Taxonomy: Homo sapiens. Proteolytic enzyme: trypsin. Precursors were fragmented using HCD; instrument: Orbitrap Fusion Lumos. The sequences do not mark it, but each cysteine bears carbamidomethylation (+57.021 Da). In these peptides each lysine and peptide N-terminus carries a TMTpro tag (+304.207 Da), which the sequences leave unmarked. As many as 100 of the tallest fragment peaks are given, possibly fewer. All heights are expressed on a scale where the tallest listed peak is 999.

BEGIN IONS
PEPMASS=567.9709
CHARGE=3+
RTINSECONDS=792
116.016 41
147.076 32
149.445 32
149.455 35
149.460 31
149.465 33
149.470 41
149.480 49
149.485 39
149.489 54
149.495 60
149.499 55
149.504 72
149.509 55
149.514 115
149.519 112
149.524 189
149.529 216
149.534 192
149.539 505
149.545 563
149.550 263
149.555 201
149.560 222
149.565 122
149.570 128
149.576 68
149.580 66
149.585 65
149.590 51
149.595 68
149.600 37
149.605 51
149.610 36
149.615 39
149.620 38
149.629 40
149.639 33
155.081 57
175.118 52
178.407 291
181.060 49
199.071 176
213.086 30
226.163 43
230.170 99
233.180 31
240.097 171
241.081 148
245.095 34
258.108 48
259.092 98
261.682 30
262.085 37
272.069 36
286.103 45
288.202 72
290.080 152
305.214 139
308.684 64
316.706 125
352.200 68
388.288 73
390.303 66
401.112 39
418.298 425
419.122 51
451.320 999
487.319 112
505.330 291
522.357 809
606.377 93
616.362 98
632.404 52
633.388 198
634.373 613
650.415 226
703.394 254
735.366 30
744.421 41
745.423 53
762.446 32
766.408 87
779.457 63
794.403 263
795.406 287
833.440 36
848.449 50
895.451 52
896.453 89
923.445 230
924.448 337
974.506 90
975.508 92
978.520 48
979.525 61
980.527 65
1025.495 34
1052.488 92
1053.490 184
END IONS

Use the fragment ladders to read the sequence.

Precursor m/z = 567.9709, charge = 3+, neutral mass = 1700.891 Da.

Start at 19.018 (water plus a proton) and follow the y series from the C-terminus:
y1 451.320: +432.302 = K(+304.21)
y2 522.357: +71.037 = A
y3 650.415: +128.058 = Q
y4 779.457: +129.042 = E
Whole peptide (MH+) minus the last y ion: 922.44 = residues not identified by this step

Reading from the N-terminal end, the b series starts at a proton (1.007):
b1 418.298: +417.291 = L/I with the terminal +304.21
b2 505.330: +87.032 = S
b3 634.373: +129.043 = E
b4 794.403: +160.030 = C(+57.02)
b5 923.445: +129.042 = E
b6 1052.488: +129.043 = E
The whole peptide (MH+ - H2O) lies 631.40 above the last b ion, matching residues not identified by this step

The peptide assignment is LSECEEQAK, for which the calculated mass is 1700.890 Da. Caveat: nothing in these steps tells L from I.

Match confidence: 99%
Peak labels: y1++ 226.163, y2++ 261.682, intact tag 305.214, a1 390.303, internal-ECE-H2O 401.112, b1 418.298, internal-ECE 419.122, y1 451.320, b2-H2O 487.319, b2 505.330, y2 522.357, a3 606.377, b3-H2O 616.362, y3-H2O 632.404, y3-NH3 633.388, b3 634.373, y3 650.415, a4 766.408, y4 779.457, b4 794.403, a5 895.451, b5 923.445, b6 1052.488